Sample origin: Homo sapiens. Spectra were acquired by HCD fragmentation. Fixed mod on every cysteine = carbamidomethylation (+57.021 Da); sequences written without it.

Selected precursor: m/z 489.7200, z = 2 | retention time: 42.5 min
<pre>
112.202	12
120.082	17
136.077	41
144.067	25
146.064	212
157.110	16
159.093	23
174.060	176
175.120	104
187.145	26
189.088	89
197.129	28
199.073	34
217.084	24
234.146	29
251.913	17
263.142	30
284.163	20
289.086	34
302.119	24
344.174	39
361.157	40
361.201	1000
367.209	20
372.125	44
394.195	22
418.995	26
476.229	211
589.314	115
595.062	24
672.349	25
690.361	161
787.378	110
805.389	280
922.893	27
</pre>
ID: [+42.0106]-MDTIDWR
P(correct): 90%
Mods: acetylation on the N-terminus
Mass error: -2.3 ppm
Explained intensity: 87%
Bonds covered: 6 of 6
Residues whose order the peaks leave open: none
Ions assigned: 146.064 a1 | 157.110 y1-H2O | 159.093 imm W | 174.060 b1 | 175.120 y1 | 189.088 internal DT-CO | 199.073 internal DT-H2O | 217.084 internal DT | 289.086 b2 | 344.174 y2-NH3 | 361.201 y2 | 372.125 b3-H2O | 394.195 y6-H2O 2+ | 476.229 y3 | 589.314 y4 | 672.349 y5-H2O | 690.361 y5 | 787.378 y6-H2O | 805.389 y6